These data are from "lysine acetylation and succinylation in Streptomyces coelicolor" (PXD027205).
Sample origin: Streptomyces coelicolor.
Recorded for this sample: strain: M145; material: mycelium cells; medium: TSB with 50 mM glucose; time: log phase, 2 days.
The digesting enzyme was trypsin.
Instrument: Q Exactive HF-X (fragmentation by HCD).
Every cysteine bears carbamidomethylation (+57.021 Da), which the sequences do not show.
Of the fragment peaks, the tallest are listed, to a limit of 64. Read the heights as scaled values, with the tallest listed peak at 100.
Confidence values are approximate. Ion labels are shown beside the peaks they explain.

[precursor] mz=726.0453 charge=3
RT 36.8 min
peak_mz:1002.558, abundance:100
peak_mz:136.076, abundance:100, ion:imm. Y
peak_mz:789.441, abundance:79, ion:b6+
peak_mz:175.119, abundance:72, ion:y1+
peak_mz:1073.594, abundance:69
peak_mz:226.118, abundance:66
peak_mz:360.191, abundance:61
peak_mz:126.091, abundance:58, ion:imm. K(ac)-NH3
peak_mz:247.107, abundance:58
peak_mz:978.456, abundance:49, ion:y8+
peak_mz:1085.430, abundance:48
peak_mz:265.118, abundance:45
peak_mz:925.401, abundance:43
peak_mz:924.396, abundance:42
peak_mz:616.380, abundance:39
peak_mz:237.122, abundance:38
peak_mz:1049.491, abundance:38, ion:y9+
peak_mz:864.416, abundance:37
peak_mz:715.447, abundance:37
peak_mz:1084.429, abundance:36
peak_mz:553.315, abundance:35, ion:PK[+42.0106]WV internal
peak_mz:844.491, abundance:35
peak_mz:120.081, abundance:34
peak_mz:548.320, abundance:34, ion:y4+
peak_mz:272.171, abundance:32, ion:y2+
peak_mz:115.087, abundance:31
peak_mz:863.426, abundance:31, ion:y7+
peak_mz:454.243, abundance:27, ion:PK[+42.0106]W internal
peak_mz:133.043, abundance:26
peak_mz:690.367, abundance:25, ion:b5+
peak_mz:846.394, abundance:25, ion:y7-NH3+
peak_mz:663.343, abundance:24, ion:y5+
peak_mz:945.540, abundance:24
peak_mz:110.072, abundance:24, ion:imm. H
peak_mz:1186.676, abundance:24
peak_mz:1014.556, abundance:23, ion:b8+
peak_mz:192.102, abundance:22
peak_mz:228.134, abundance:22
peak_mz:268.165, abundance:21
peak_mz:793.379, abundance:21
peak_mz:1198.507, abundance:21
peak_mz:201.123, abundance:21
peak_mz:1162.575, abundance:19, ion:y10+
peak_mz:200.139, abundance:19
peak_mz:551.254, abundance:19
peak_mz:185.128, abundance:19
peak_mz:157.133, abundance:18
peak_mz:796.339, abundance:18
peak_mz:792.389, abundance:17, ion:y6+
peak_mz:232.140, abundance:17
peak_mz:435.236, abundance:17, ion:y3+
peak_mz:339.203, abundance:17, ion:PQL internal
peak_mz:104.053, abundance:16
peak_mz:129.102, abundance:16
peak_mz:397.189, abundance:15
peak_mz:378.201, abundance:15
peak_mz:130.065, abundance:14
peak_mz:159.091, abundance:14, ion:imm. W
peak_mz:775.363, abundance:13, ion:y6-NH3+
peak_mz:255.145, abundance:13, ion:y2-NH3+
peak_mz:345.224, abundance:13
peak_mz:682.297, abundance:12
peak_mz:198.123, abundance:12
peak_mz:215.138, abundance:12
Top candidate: VHPK[+42.0106]WVPQLADAEDLYPR (confidence 0.99)
Mods: acetylation on K4; Monoisotopic mass: 2175.1113 Da; Error: +1.3 ppm; Bond coverage: 12 of 17; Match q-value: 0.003; Source protein: Hydroxymethylglutaryl-CoA lyase (hmgL, Q9L075); Location: 65-82; Organism: Streptomyces coelicolor; Specificity: one end was not made by the enzyme; Order taken from the database: V1-W5, P7-Q8